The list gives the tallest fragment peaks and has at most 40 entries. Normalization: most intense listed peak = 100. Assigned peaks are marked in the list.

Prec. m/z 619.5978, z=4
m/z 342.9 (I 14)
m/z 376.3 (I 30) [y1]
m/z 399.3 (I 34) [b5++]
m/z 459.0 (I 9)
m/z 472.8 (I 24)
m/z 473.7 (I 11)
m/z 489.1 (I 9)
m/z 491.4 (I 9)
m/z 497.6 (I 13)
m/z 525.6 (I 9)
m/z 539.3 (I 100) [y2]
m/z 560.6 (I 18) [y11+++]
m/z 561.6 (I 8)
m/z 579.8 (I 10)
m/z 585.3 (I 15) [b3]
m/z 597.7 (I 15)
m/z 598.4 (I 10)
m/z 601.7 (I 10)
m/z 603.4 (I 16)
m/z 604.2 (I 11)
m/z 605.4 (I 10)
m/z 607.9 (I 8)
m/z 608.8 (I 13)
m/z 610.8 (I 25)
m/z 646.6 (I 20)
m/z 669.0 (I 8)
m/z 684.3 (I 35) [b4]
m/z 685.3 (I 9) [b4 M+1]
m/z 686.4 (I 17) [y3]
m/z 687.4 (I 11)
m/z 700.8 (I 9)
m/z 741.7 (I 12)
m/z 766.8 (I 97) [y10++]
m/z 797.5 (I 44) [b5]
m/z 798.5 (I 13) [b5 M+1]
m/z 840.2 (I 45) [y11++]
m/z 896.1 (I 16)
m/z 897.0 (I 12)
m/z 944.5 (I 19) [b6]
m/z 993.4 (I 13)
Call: [+229.1629]-LNQVIFPVSYNDK[+42.0106]FYK[+229.1629] (prob. 99%)
Molecular formula: C113[13C]8H181N23[15N]2O30
Monoisotopic mass: 2474.3615 Da
Intensity explained: 59%
Cleavages seen: 7 of 15
Protein match: N-alpha-acetyltransferase 50 (NAA50, Q9GZZ1)
Position in protein: 22-37
Species: Homo sapiens

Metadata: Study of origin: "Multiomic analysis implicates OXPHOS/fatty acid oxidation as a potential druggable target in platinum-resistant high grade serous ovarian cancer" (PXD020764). Sample: Homo sapiens. Experimental condition: material: cells; health: high grade serous ovarian cancer; extract: acetyl-lysine peptide enrichment (acetylome); multiplexed conditions: cell line pairs (platinum-sensitive and resistant), carboplatin 8 h, 24 h or vehicle, plus bridge channel. The enzyme used for digestion was trypsin. Instrument: Orbitrap Fusion; fragmentation: CID. Fragment masses are of low resolution, good to about 0.5 m/z.